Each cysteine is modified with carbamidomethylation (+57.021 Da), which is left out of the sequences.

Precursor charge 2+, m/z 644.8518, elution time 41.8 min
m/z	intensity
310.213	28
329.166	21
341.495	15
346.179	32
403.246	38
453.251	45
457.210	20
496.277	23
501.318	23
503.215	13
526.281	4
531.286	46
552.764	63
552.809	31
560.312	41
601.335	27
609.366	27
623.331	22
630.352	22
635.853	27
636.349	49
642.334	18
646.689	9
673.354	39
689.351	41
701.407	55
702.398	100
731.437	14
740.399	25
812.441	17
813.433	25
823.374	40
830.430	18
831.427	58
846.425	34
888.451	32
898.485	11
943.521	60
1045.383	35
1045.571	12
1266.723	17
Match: LMTLEAVEGLGR
Reliability: 90%
Alternatives: none in contention
Modified residues: none
Chemical formula: C55H97N15O18S
Monoisotopic mass: 1287.6857 Da
Mass error: +2.6 ppm
Intensity explained: 27%
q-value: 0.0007
Labelled peaks:
943.521  y9
701.407  y7
636.349  p-17^2
531.286  y5
346.179  b3
635.853  p-18^2
740.399  b7-18
630.352  y6
830.430  y8
812.441  y8-18

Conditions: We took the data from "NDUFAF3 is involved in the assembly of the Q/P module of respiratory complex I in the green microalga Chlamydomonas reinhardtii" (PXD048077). The sample was taken from Chlamydomonas reinhardtii. Peptides were generated by digestion with trypsin. The instrument used was Q Exactive.